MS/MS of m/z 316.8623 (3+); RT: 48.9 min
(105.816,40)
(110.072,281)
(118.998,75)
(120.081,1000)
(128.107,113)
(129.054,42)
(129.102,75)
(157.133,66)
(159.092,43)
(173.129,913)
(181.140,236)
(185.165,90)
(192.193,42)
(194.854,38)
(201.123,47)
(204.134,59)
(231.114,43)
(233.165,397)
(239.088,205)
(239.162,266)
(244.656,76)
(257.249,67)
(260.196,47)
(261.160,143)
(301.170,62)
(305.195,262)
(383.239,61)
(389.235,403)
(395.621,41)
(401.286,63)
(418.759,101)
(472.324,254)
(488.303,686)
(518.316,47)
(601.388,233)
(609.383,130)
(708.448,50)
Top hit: SIFLVAHR[Label:13C(6)]
Est. probability: 99%
Modifications: a heavy SILAC label on R8 | Formula: C38[13C]6H71N13O10 | Calculated mass: 947.5648 Da | Precursor error: +0.3 ppm | Cleavages seen: 5 of 7 | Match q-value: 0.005 | Protein: Signal peptidase complex subunit 2 (SPCS2, Q15005) | Neutral mass: 947.565 Da | Order not shown by the fragments: S1-I2, A6-H7
Labelled peaks:
- 120.081: immonium F
- 173.129: a2
- 488.303: y4
- 389.235: y3
- 233.165: internal-IF-28
- 110.072: immonium H
- 181.140: y1
- 601.388: y5
- 261.160: internal-IF
- 244.656: y4(2+)
- 301.170: y2-17
- 201.123: b2

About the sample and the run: The sample analysed here came from Homo sapiens. Sample details: strain: SNU-1; material: cells; health: stomach cancer; fraction: fraction 7. Digested with trypsin. The instrument was Q Exactive, and the fragmentation method was HCD.